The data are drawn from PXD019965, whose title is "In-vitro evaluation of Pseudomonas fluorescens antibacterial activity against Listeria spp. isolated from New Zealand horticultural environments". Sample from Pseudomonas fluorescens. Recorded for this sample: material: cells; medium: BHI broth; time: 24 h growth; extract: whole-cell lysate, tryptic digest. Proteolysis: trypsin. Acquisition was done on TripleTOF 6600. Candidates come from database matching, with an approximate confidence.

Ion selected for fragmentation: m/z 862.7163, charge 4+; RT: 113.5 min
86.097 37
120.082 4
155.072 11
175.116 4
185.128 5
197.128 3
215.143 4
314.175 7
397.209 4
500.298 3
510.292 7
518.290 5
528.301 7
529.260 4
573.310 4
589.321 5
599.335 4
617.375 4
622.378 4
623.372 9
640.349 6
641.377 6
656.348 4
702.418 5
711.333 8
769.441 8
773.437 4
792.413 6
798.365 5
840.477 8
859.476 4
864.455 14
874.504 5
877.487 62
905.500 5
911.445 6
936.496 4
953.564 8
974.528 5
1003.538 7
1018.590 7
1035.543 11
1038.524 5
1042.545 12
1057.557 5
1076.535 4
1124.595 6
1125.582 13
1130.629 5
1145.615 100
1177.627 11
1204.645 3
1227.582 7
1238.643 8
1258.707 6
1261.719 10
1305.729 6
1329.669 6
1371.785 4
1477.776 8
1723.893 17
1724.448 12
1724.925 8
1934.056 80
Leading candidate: GSVPADLPGQLLLPTSNESISLLPSSTALATLER
Probability: 90%
Close rivals: none found
Mass error: -4.3 ppm; Measured neutral mass: 3446.836 Da; Stretches of unproven order: G1-L11, P14-S21, P24-S26, T31-E33
Ions assigned: 1145.615 y11, 86.097 imm. L/I, 1035.543 b11, 1261.719 b13, 1258.707 y12, 1130.629 b12-H2O, 589.321 y5, 874.504 y8, 518.290 y4, 702.418 y6, 773.437 y7, 573.310 y11²⁺, 397.209 int PADL, 175.116 y1, 1371.785 y13